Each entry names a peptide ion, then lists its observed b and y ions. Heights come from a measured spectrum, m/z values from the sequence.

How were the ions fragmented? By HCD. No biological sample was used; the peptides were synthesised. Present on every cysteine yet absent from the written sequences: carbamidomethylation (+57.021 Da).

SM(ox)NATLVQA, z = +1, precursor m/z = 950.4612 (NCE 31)
218.114 30 y2
235.075 84 b2
317.182 12 y3
349.118 93 b3
420.155 100 b4
430.266 3 y4
521.202 46 b5
531.314 3 y5
634.286 48 b6
733.355 24 b7
861.413 2 b8

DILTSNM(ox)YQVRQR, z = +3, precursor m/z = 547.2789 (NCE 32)
175.119 5 y1
229.118 38 b2
279.677 1 y4²⁺
303.178 2 y2
342.202 4 b3
343.706 1 y5²⁺
425.238 3 y6²⁺
443.250 3 b4
498.756 2 y7²⁺
555.777 8 y8²⁺
599.293 40 y9²⁺
649.817 84 y10²⁺
686.406 1 y5
706.359 100 y11²⁺
996.504 1 y7

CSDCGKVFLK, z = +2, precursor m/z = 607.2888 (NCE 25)
147.113 100 y1
248.070 36 b2
260.197 36 y2
363.097 22 b3
407.265 31 y3
483.758 20 y8²⁺
506.334 16 y4
527.273 31 y9²⁺
534.236 22 b9²⁺
634.429 12 y5
691.450 20 y6
807.312 32 b7
851.481 31 y7
954.381 49 b8
966.508 32 y8
1067.465 40 b9

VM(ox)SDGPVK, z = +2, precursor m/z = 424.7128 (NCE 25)
147.113 12 y1
246.181 1 y2
247.111 23 b2
334.143 2 b3
343.234 1 y3
375.179 14 y7²⁺
400.255 18 y4
449.170 3 b4
506.192 3 b5
515.282 5 y5
602.314 100 y6
702.313 3 b7
749.350 50 y7

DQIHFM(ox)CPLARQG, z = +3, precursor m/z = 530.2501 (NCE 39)
204.098 4 y2
244.093 100 b2
321.190 6 y6²⁺
360.199 8 y3
431.236 49 y4
494.236 15 b4
544.320 26 y5
616.787 4 y10²⁺
641.373 55 y6
788.340 7 b6
801.404 11 y7
948.370 3 b7
1095.507 3 y9

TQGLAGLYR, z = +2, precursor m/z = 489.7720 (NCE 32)
175.119 6 y1
230.114 31 b2
287.135 16 b3
290.166 1 y5²⁺
338.182 4 y2
346.708 1 y6²⁺
400.219 1 b4
439.248 1 y8²⁺
451.266 2 y3
471.256 1 b5
508.288 22 y4
579.325 35 y5
692.409 10 y6
749.430 100 y7
877.489 1 y8

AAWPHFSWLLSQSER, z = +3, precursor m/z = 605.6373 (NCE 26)
143.081 4 b2
175.119 3 y1
260.130 1 y4²⁺
303.646 7 y5²⁺
304.162 2 y2
329.161 3 b3
360.188 8 y6²⁺
391.194 14 y3
416.730 2 y7²⁺
492.230 4 b8²⁺
519.252 18 y4
548.772 6 b9²⁺
563.273 1 b5
606.284 100 y5
648.830 1 b11²⁺
695.349 10 y11²⁺
710.341 3 b6
719.368 51 y6
743.875 15 y12²⁺
797.373 5 b7
832.452 7 y7
836.915 8 y13²⁺
872.434 2 y14²⁺
983.452 21 b8
1018.532 1 y8
1096.536 25 b9
1105.564 2 y9
1209.620 3 b10
1252.632 2 y10

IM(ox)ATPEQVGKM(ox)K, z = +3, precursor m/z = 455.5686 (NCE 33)
147.113 14 y1
240.136 4 y4²⁺
261.127 29 b2
289.670 5 y5²⁺
294.148 27 y2
332.164 13 b3
353.699 3 y6²⁺
418.221 3 y7²⁺
422.243 8 y3
433.212 45 b4
466.747 100 y8²⁺
479.265 65 y4
517.271 20 y9²⁺
530.264 7 b5
552.790 8 y10²⁺
578.333 34 y5
626.307 9 y11²⁺
659.307 11 b6
706.392 19 y6
787.365 4 b7
835.434 12 y7
932.487 63 y8
1033.535 7 y9
1104.572 3 y10

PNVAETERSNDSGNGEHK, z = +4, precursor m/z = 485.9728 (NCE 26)
147.113 10 y1
212.103 43 b2
235.622 5 y4²⁺
284.172 7 y2
292.643 10 y5²⁺
311.171 19 b3
321.154 12 y6²⁺
364.670 31 y7²⁺
382.208 7 b4
470.236 33 y4
477.547 12 y13³⁺
511.251 12 b5
520.561 13 y14³⁺
544.240 7 y15³⁺
549.762 13 b10²⁺
577.263 27 y16³⁺
584.279 17 y5
598.926 6 b17³⁺
607.276 100 b11²⁺
615.277 8 y17³⁺
641.300 41 y6
650.792 5 b12²⁺
665.293 9 y12²⁺
679.303 20 b13²⁺
715.816 24 y13²⁺
728.332 7 y7
780.338 24 y14²⁺
815.856 68 y15²⁺

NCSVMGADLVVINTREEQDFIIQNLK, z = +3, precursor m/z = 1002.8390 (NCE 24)
275.081 48 b2
362.113 12 b3
461.181 15 b4
502.298 6 y4
592.222 6 b5
615.382 3 y5
815.906 5 b15²⁺
817.431 9 y13²⁺
874.452 6 y14²⁺
930.994 10 y15²⁺
980.529 15 y16²⁺
1030.063 13 y17²⁺
1086.605 12 y18²⁺
1144.118 18 y19²⁺
1179.637 16 y20²⁺
1208.148 84 y21²⁺
1273.668 100 y22²⁺
1323.202 30 y23²⁺
1366.718 54 y24²⁺

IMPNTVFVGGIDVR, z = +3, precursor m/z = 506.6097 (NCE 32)
175.119 9 y1
245.132 10 b2
251.653 2 y4²⁺
274.187 59 y2
358.208 3 y7²⁺
389.214 14 y3
502.298 3 y4
559.320 17 y5
616.341 100 y6
656.344 2 b6
715.410 26 y7
862.478 25 y8
961.547 2 y9

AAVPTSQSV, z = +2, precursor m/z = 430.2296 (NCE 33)
118.086 96 y1
143.081 100 b2
205.118 98 y2
242.150 41 b3
333.177 10 y3
420.209 10 y4
521.257 6 y5
618.309 66 y6

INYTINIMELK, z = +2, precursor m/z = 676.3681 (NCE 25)
147.113 6 y1
228.134 80 b2
260.197 9 y2
389.239 10 y3
391.198 17 b3
492.245 10 b4
520.280 15 y4
562.805 9 y9²⁺
605.329 3 b5
619.826 6 y10²⁺
633.364 8 y5
719.372 1 b6
747.407 43 y6
832.456 3 b7
860.491 46 y7
961.539 69 y8
1092.539 2 b9
1124.602 100 y9
1238.645 23 y10

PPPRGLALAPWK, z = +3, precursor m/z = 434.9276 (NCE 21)
147.113 8 y1
195.113 3 b2
333.192 1 y2
345.208 2 b7²⁺
401.750 1 b8²⁺
430.245 6 y3
437.269 14 b9²⁺
485.795 9 b10²⁺
501.282 3 y4
554.835 35 y10²⁺
578.835 8 b11²⁺
603.361 100 y11²⁺
614.366 1 y5
873.531 7 b9